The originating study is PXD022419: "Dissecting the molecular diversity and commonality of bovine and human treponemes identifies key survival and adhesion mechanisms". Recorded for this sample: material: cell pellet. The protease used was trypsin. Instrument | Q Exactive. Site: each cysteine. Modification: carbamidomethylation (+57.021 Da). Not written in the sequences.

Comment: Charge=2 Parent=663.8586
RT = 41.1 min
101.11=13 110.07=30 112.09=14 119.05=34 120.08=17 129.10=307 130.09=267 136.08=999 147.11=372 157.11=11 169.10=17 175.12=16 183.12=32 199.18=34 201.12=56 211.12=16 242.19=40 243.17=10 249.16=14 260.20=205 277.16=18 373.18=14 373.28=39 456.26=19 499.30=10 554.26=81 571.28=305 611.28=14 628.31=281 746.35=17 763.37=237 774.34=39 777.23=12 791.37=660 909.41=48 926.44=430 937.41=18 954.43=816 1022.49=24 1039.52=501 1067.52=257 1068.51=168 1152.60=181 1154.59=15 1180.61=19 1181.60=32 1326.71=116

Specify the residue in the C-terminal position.
Residue: lysine (K).

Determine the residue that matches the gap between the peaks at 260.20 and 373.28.
The two peaks differ by 113.08; this matches leucine or isoleucine (L/I), residue mass 113.08.

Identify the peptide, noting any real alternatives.
1. RAVEDGYYLLK: almost certain

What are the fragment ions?
Imm-K: 101.11
Imm-R-NH3: 112.09
y(1)-H2O: 129.10
y(1)-NH3: 130.09
Imm-Y: 136.08
y(1): 147.11
b(2)-NH3: 211.12
y(2)-H2O: 242.19
y(2)-NH3: 243.17
YL-CO internal: 249.16
y(2): 260.20
YL internal: 277.16
y(3): 373.28
b(4): 456.26
b(5)-NH3: 554.26
b(5): 571.28
b(6)-NH3: 611.28
b(6): 628.31
a(7): 763.37
b(7)-NH3: 774.34
b(7): 791.37
a(8): 926.44
b(8)-NH3: 937.41
b(8): 954.43
a(9): 1039.52
b(9): 1067.52
y(10)-H2O: 1152.60
b(10): 1180.61
prec: 1326.71

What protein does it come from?
Electron transfer flavoprotein subunit beta (etfB, A0A0B7GYW9, Treponema phagedenis), residues 159 to 169.

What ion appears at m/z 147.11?
m/z 147.11 = y(1); the last residue (K), charge 1+.

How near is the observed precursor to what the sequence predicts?
Referenced to the computed m/z of 663.8563, the error is +3.5 ppm.

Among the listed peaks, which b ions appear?
b4, b5, b6, b7, b8, b9 and b10.